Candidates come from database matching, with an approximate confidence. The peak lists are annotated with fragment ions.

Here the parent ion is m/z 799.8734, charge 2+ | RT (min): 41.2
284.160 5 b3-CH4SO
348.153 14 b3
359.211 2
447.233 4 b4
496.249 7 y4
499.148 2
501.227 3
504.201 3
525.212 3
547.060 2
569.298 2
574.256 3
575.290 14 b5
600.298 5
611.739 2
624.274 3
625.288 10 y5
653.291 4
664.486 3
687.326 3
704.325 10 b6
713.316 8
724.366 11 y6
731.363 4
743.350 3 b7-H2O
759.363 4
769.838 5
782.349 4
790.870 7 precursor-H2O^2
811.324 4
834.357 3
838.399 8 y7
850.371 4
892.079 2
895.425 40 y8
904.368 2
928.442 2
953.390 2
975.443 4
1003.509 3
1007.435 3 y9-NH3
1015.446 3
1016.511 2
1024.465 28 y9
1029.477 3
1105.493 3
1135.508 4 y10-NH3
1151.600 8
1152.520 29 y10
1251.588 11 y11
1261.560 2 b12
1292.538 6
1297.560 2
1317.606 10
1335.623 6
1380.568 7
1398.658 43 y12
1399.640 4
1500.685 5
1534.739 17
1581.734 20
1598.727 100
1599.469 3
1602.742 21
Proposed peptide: TVM(+15.99)VQEGNVESAYR 99%
Modified residues: oxidation on M3
Elemental formula: C66H107N19O25S
Calculated mass: 1597.7406 Da
Explained intensity: 45%
Bonds covered: 10 of 13
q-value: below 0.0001
From protein: Small ribosomal subunit protein bS21m (MRPS21, P82921)
Species: Homo sapiens
Neutral mass: 1597.732 Da
Order not fixed by the main ion series: T1-V2, S11-A12, Y13-R14

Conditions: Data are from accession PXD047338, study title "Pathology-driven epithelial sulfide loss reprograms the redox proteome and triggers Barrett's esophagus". organism=Homo sapiens. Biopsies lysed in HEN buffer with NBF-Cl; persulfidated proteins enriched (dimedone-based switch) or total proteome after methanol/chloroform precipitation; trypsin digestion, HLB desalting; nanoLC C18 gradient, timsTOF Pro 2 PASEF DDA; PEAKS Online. Sample conditions: material: esophageal biopsy. Enzyme used for proteolysis: trypsin. The instrument was timsTOF Pro 2.